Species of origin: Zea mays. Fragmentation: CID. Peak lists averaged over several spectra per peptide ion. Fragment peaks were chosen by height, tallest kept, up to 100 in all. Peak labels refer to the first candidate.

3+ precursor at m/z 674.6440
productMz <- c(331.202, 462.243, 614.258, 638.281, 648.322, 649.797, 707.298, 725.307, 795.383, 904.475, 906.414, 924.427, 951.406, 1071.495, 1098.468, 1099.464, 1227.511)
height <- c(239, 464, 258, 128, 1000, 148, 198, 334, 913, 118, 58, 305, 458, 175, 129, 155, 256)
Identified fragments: y3 +VGR 331.202 | y4 +M 462.243 | y5 +W 648.322 | y6 +F 795.383 | y7 +E 924.427 | y8 +F 1071.495 | b7 638.281 | b8 +S 725.307 | b10 +PE 951.406 | b11 +F 1098.468 | b12 +E 1227.511 | b12²⁺ 614.258 | y7-H2O 906.414 | b8-H2O 707.298 | b11 13C 1099.464
Best hit: SSPSHAASPEFEFWMVGR, probability 90%
Calculated mass: 2020.9101 Da | Cleavages seen: 8 of 17